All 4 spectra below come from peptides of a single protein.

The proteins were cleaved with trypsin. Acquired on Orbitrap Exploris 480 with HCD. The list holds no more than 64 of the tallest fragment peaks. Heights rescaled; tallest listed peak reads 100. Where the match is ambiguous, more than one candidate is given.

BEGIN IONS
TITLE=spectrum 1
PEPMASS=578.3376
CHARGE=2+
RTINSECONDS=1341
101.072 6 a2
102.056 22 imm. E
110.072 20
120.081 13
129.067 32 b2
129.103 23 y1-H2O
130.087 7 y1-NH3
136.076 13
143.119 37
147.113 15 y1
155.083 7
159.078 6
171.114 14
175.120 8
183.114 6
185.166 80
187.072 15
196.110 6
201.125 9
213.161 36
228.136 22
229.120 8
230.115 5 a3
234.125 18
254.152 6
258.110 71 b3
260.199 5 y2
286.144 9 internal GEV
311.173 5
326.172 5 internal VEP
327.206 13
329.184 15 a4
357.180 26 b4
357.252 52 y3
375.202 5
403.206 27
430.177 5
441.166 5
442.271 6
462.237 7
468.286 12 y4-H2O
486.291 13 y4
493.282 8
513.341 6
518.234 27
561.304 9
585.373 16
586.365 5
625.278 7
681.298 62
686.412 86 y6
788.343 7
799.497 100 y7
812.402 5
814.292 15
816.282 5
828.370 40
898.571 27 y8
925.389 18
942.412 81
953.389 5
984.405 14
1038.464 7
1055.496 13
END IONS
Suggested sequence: AGEVITVEPIK (secure)
Probably co-isolated: VLNFYDNNR, charge 2, m/z 577.79; its peaks: 175.120: y1; 213.161: b2; 327.206: b3; 403.206: y3; 518.234: y4; 681.298: y5; 828.370: y6; 942.412: y7; 1055.496: y8

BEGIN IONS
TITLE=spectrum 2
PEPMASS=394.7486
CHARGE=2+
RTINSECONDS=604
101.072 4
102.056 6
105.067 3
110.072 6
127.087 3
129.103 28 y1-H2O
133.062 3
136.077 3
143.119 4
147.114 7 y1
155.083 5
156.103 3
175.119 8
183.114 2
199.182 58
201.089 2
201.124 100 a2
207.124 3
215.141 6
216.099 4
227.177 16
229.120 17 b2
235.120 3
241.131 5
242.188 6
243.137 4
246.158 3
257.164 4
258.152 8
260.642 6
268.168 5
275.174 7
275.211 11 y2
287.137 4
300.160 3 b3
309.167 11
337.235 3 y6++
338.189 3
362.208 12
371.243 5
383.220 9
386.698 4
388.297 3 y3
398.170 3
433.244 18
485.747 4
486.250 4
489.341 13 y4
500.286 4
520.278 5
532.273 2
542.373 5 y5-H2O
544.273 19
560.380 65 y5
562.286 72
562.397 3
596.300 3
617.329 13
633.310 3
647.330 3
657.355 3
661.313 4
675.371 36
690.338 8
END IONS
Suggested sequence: DIATIKK (secure)
Probably co-isolated: TRIESQELPHHAR, charge 4, m/z 394.21; its peaks: 175.119: y1; 246.158: y2; 371.243: b3; 383.220: y3; 500.286: b4; 520.278: y4; 617.329: y5

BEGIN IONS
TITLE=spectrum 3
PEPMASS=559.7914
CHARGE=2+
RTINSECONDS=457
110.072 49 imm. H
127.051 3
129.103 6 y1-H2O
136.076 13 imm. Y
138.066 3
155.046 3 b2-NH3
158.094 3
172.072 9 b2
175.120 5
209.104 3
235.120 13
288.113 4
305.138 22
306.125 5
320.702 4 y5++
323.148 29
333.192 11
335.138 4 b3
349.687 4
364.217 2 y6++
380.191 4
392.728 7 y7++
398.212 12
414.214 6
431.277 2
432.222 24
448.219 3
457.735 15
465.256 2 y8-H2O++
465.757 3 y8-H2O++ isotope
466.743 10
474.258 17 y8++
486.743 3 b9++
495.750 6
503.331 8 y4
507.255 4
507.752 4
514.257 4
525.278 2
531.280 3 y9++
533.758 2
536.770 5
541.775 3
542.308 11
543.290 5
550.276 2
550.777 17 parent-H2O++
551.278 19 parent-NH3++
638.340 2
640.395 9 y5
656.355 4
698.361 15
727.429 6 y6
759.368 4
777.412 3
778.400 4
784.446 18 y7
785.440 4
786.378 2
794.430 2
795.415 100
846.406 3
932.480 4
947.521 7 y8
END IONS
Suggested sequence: GNYGSHSLRK (secure)

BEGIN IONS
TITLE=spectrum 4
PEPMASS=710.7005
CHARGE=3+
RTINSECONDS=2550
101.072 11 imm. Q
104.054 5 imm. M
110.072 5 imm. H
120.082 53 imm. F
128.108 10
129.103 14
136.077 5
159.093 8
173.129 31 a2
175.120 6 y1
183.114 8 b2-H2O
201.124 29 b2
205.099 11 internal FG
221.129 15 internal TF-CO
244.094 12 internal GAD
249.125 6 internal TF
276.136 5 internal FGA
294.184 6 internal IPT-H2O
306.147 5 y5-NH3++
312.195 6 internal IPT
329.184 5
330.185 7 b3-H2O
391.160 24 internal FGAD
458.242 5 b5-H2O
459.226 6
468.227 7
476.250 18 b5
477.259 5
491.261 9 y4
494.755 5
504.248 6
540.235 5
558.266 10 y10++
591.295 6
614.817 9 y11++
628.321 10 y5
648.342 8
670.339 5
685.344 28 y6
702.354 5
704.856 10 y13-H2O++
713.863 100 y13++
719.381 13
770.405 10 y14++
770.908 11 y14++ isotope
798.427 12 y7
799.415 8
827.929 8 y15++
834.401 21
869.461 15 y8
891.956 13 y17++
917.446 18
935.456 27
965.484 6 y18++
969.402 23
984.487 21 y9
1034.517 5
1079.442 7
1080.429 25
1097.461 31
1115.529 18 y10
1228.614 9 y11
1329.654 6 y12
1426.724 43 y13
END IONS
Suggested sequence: VTFGADIPTLMDALGHSTQR (secure)

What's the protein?
Integrase (C3Y92_20620, A0A4P6HQU1, Solidesulfovibrio carbinolicus).

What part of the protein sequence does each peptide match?
AGEVITVEPIK (13-23), DIATIKK (27-33), GNYGSHSLRK (142-151), VTFGADIPTLMDALGHSTQR (159-178).

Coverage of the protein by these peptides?
Residue count: 48 covered of 199 total (24%).